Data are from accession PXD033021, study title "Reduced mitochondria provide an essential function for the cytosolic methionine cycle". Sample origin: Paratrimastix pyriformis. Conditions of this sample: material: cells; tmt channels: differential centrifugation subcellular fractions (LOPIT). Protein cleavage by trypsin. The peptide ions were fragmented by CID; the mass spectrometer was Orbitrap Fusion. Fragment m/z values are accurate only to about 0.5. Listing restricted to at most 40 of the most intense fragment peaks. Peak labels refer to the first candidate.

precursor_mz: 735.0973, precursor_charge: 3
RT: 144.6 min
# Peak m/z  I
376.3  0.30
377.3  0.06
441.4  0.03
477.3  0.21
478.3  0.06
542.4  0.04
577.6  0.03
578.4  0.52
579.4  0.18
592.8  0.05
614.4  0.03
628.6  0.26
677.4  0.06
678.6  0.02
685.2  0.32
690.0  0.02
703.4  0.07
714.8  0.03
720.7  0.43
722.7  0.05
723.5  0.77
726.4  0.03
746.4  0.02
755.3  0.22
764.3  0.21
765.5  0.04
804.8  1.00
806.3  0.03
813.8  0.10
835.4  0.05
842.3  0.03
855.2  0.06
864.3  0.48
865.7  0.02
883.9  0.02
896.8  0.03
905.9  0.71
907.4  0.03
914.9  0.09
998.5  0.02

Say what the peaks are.
376.3 y_1, 477.3 y_2, 578.4 y_3, 677.4 y_4, 835.4 y_6, 703.4 y_11++, 614.4 b_4, 998.5 b_8, 592.8 b_9++, 628.6 b_10++, 685.2 b_11++, 720.7 b_12++, 813.8 b_14++, 864.3 b_15++, 914.9 b_16++, 755.3 b_13-H2O++, 764.3 y_5 or b_13++, 377.3 y_1 iso1, 478.3 y_2 iso1, 579.4 y_3 iso1, 678.6 y_4 iso1

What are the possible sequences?
#1 [+229.1629]-ALLSPSAEWAIASVTTK[+229.1629] (very strong, 99%)

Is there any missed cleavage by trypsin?
No site was missed.

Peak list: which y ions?
y1, y2, y3, y4, y6 and y11.

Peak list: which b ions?
b4, b8, b9, b10, b11, b12, b14, b15 and b16.